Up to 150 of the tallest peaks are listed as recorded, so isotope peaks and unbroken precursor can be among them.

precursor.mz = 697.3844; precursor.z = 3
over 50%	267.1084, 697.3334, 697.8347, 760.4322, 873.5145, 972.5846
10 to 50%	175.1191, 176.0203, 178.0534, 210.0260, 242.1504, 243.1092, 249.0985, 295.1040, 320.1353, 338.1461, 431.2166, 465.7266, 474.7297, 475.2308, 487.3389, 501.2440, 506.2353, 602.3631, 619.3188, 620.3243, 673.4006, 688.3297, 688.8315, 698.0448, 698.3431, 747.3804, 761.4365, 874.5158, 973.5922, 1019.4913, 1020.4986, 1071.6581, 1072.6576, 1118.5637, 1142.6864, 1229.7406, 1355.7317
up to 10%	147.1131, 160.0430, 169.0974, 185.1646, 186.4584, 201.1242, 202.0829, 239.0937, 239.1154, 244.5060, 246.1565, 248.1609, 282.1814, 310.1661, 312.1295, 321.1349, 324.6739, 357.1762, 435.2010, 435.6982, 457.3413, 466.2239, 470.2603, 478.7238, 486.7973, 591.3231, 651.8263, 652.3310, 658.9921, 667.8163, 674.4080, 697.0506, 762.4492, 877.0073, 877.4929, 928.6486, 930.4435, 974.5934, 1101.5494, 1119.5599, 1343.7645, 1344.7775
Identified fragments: [(175.1191, "y1"), (246.1565, "y2"), (487.3389, "y4"), (602.3631, "y5"), (673.4006, "y6"), (760.4322, "y7"), (873.5145, "y8"), (972.5846, "y9"), (486.7973, "y9^2"), (1071.6581, "y10"), (1142.6864, "y11"), (1229.7406, "y12"), (1343.7645, "y13"), (877.0073, "y17^2"), (267.1084, "b2"), (338.1461, "b3"), (435.2010, "b4"), (506.2353, "b5"), (619.3188, "b6"), (310.1661, "b6^2"), (747.3804, "b7"), (431.2166, "b8^2"), (474.7297, "b9^2"), (1019.4913, "b10"), (1118.5637, "b11"), (249.0985, "b2-18"), (320.1353, "b3-18"), (930.4435, "b9-18"), (465.7266, "b9-18^2"), (501.2440, "b10-18^2"), (1101.5494, "b11-17"), (239.1154, "a2"), (591.3231, "a6"), (169.0974, "internal-AP"), (201.1242, "internal-LS"), (202.0829, "internal-NS"), (242.1504, "internal-LQ"), (243.1092, "internal-QN"), (282.1814, "internal-PAL"), (466.2239, "b9-18^2 13C"), (475.2308, "b9^2 13C"), (620.3243, "b6 13C"), (674.4080, "y6 13C"), (761.4365, "y7 13C"), (874.5158, "y8 13C"), (973.5922, "y9 13C"), (974.5934, "y9 13C2"), (1020.4986, "b10 13C"), (1072.6576, "y10 13C"), (1119.5599, "b11 13C"), (1344.7775, "y13 13C")]
Suggested sequence: HEAPALQNSAVVLSADKLAR, probability 0.99
Modified residues: none | Chemical formula: C90H152N28O29 | Calculated mass: 2089.1280 Da | Mass error: +1.6 ppm | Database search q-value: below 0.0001 | Protein: Uncharacterized protein (LtaPh_1708400, A0A640KF08) | Taxon: Leishmania tarentolae | Neutral mass: 2089.131 Da | Order taken from the database: H1-E2, K17-L18

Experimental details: Organisms in this study: Leishmania tarentolae and Trypanosoma cruzi cruzi. Enzyme used for proteolysis: trypsin. Instrument: Q Exactive (fragmentation by HCD).